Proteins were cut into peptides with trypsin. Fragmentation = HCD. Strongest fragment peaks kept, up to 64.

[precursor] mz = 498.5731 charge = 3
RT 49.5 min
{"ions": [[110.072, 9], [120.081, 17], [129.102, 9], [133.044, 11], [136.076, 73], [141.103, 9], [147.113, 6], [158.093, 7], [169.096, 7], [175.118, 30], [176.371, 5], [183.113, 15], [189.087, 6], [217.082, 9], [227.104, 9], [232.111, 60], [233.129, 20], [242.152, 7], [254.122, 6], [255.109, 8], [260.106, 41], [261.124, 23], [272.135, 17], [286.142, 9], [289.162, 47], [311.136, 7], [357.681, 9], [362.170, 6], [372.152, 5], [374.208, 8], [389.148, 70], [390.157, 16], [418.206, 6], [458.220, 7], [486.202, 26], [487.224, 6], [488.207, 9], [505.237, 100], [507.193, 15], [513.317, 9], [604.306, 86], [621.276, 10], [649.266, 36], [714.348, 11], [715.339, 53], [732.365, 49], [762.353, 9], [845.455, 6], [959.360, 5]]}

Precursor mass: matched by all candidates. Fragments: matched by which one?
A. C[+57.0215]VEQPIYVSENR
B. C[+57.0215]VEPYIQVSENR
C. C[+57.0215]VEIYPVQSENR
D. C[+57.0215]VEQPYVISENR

Final answer: B, C[+57.0215]VEPYIQVSENR. Counting the matched b and y ions gives 7 for A, 12 for B, 8 for C and 6 for D.

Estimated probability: 99%
Ion assignments: a(1) 133.04 | imm Y 136.08 | y(1)-NH3 158.09 | y(1) 175.12 | internal SE-CO 189.09 | internal SE 217.08 | internal EP 227.10 | a(2) 232.11 | internal PY-CO 233.13 | internal IQ 242.15 | b(2) 260.11 | internal PY 261.12 | y(2)-NH3 272.14 | y(2) 289.16 | y(6)-H2O²⁺ 357.68 | internal PYI 374.21 | b(3) 389.15 | y(3) 418.21 | b(4) 486.20 | y(4)-H2O 487.22 | y(4)-NH3 488.21 | y(4) 505.24 | y(5) 604.31 | b(5) 649.27 | y(6)-H2O 714.35 | y(6)-NH3 715.34 | y(6) 732.37 | b(6) 762.35 | y(7) 845.46